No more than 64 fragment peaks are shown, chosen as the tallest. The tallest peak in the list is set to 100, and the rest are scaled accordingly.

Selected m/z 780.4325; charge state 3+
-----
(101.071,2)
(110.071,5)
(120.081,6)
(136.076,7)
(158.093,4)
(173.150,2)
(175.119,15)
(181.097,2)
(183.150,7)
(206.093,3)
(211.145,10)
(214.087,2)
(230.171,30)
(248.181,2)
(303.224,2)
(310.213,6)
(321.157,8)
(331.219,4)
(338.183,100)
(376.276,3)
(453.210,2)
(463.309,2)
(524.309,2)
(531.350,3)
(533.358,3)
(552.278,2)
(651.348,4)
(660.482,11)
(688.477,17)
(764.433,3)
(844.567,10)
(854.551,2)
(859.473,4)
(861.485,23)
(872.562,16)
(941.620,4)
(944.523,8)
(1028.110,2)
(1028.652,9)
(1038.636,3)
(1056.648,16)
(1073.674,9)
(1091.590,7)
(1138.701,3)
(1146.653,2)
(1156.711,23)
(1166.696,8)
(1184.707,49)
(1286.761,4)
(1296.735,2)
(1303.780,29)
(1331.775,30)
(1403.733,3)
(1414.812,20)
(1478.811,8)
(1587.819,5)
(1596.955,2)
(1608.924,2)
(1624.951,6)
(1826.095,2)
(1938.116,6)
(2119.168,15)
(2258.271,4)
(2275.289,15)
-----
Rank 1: [TMT6plex]-TK[TMT6plex]PSPSQFM[Oxidation]PLVVDYR (confidence 0.99)
Modifications: a TMT 6/10/11-plex tag on the N-terminus, a TMT 6/10/11-plex tag on K2 and oxidation on M9
Chemical formula: C101[13C]8H173N23[15N]2O29S
Cleavages seen: 13 of 15
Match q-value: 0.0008
Source protein: Polyribonucleotide nucleotidyltransferase 1, mitochondrial (PNPT1, Q8TCS8)
Residues: 88-103
Measured neutral mass: 2338.276 Da
Stretches of unproven order: P3-S4, P5-S6
Identified fragments: y1 at 175.119, y2 at 338.183, y3 at 453.210, y4 at 552.278, y5 at 651.348, y6 at 764.433, y7 at 861.485, b1 at 331.219, b2 at 688.477, b4 at 872.562, b6 at 1056.648, b7 at 1184.707, b8 at 1331.775, b9 at 1478.811, y1-NH3 at 158.093, y2-NH3 at 321.157, y8-CH4SO at 944.523, y9-CH4SO at 1091.590, y12-CH4SO at 1403.733, y14-CH4SO at 1587.819, b4-H2O at 854.551, b6-H2O at 1038.636, b7-H2O at 1166.696, b9-CH4SO at 1414.812, b11-CH4SO at 1624.951, b14-CH4SO at 1938.116, a1 at 303.224, a2 at 660.482, a4 at 844.567, a6 at 1028.652, a7 at 1156.711, a8 at 1303.780, internal-PL-CO at 183.150, internal-PL at 211.145, internal-PLV at 310.213, internal-PLVVD at 524.309, Imm-Q at 101.071, Imm-F at 120.081, Imm-Y at 136.076, tag ion at 230.171

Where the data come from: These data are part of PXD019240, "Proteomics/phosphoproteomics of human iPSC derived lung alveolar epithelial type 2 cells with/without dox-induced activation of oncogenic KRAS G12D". Species of origin: Homo sapiens. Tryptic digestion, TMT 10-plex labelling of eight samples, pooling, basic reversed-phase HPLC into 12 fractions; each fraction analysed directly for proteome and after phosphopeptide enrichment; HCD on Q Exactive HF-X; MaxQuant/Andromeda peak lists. Protein digestion was performed with trypsin. The mass spectrometer used for acquisition was Q Exactive HF-X. Multiply charged fragments may be listed at their singly charged m/z, since the data were charge-deconvoluted.